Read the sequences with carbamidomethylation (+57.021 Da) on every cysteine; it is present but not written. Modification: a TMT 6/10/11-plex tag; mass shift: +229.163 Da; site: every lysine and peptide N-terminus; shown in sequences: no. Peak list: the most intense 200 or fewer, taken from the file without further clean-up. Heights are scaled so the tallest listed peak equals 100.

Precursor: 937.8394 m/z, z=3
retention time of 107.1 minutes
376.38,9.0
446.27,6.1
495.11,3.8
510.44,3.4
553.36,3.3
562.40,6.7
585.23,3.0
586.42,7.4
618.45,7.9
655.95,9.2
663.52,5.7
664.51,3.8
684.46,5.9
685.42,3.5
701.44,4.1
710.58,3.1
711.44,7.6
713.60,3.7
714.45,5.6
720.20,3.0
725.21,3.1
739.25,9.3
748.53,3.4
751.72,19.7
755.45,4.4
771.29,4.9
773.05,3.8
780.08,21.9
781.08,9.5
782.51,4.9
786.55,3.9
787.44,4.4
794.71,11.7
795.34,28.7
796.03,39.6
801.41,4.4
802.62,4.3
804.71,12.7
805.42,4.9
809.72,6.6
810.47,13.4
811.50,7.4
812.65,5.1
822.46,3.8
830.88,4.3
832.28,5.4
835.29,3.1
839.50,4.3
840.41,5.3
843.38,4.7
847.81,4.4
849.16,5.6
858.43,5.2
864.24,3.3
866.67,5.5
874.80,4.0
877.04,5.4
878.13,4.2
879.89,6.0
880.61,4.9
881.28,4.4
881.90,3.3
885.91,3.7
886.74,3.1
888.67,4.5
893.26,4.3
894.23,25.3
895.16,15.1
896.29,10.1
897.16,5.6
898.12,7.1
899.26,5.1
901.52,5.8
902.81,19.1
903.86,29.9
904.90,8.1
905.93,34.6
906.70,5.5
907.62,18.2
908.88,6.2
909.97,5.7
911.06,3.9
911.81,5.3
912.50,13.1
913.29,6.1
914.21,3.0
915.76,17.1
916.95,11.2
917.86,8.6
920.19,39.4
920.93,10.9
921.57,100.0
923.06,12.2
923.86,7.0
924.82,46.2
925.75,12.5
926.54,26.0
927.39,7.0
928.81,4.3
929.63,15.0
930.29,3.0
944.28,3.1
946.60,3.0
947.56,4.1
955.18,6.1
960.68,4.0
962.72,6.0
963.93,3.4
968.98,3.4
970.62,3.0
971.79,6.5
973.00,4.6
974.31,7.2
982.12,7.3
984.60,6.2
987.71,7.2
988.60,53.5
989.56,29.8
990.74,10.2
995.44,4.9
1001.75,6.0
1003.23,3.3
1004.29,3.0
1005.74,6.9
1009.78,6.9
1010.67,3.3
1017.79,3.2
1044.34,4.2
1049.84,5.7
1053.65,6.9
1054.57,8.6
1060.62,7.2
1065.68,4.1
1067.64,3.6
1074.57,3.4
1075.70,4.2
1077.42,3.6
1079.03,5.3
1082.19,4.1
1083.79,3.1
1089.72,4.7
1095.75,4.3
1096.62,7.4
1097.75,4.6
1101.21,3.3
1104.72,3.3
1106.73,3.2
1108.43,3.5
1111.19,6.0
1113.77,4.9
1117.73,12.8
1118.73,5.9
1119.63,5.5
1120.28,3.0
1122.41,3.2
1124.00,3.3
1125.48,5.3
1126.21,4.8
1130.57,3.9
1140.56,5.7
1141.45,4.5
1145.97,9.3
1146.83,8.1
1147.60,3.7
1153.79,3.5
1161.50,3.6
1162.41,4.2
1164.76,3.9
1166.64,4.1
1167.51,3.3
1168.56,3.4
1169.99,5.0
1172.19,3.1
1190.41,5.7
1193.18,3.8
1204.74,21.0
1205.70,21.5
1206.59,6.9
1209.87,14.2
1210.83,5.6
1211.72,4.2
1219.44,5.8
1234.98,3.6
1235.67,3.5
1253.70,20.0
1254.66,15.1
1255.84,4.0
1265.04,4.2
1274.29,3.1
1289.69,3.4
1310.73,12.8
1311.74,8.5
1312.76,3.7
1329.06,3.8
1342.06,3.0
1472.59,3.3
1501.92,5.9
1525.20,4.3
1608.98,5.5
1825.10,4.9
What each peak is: 376.38 (y1), 562.40 (y3), 655.95 (b12^2+), 663.52 (y4), 711.44 (b5), 751.72 (y12^2+), 780.08 (y13^2+), 804.71 (b15^2+), 810.47 (b6), 811.50 (b6 isotope), 912.50 (b17^2+), 915.76 (y16^2+), 988.60 (y7), 989.56 (y7 isotope), 1053.65 (b9), 1117.73 (y8), 1118.73 (y8 isotope), 1140.56 (b10), 1141.45 (b10 isotope), 1204.74 (y9), 1209.87 (b23-18^2+), 1253.70 (b11), 1254.66 (b11 isotope), 1310.73 (b12), 1311.74 (b12 isotope), 1501.92 (y12)
ID: TDPPAVN(+0.98)GASLGPSISEPDLTSVK
Confidence: 95%
PTMs: deamidation on N7
Chemical formula: C117[13C]8H205N27[15N]2O43
Precursor error: +0.3 ppm
Explained intensity: 22%
Backbone bonds with an ion: 13 of 23
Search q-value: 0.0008
From protein: Tyrosine-protein phosphatase non-receptor type 14 (PTPN14, Q15678)
Residues: 794-817
Precursor neutral mass: 2810.496 Da
Residues whose order the peaks leave open: T1-A5, N7-G8, P13-I15, P18-L20, S22-V23

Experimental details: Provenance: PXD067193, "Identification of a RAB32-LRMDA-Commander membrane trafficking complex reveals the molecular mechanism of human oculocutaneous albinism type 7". Sample origin: Homo sapiens. Recorded for this sample: material: GFP-trap pulldown from cultured cells; treatment: GFP-trap pull-down; method: TMT 10plex, high-pH fractionated, SPS-MS3, Proteome Discoverer result file. The sample was digested using trypsin. Fragmentation | CID. MS2 resolution: low (0.5 m/z tolerance).